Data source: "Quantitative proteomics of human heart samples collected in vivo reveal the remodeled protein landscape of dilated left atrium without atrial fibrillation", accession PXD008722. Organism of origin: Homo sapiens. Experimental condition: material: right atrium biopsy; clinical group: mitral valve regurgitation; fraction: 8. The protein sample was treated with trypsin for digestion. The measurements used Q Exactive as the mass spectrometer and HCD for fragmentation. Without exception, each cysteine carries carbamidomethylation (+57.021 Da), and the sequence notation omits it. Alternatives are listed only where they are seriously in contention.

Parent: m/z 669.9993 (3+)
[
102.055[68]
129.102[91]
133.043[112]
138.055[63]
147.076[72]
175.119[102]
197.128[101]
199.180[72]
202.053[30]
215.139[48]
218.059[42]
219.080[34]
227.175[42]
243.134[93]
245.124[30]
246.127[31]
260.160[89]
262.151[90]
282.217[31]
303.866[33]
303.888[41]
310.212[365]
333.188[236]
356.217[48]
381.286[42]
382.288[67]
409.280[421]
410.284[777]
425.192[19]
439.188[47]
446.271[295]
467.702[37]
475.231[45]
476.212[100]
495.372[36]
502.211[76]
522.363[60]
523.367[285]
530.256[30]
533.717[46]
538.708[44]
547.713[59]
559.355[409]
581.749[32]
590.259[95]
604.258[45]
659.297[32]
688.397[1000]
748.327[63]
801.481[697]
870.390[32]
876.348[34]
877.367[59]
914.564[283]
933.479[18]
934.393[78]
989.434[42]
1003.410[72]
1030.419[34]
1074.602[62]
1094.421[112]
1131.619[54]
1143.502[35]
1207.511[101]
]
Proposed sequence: AM[+15.9949]KGAGTDEGCLIEILASR
Confidence: very high
Precursor mass error: -0.2 ppm
Matched intensity: 59%
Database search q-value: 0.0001
Assignments: y1+ +R at 175.119, y2+ +S at 262.151, y3+ +A at 333.188, y4+ +L at 446.271, y5+ +I at 559.355, y6+ +E at 688.397, y7+ +I at 801.481, y8+ +L at 914.564, y9+ +C at 1074.602, y10+ +G at 1131.619, b2+ +AM[+15.9949] at 219.080, b5+ +KGA at 475.231, b8+ +GTD at 748.327, b9+ +E at 877.367, b9++ at 439.188, b10+ +G at 934.393, b10++ at 467.702, b11+ +C at 1094.421, b11++ at 547.713, b12+ +L at 1207.511, b12++ at 604.258, y2-NH3+ at 245.124, b10-CH4SO+ at 870.390, b11-CH4SO+ at 1030.419, b11-H2O++ at 538.708, b12-CH4SO+ at 1143.502, internal LI-CO at 199.180, internal IE-CO at 215.139, internal GC at 218.059, internal LI at 227.175, internal IE at 243.134, internal LIE at 356.217, imm(E) at 102.055, imm(C(cam)) at 133.043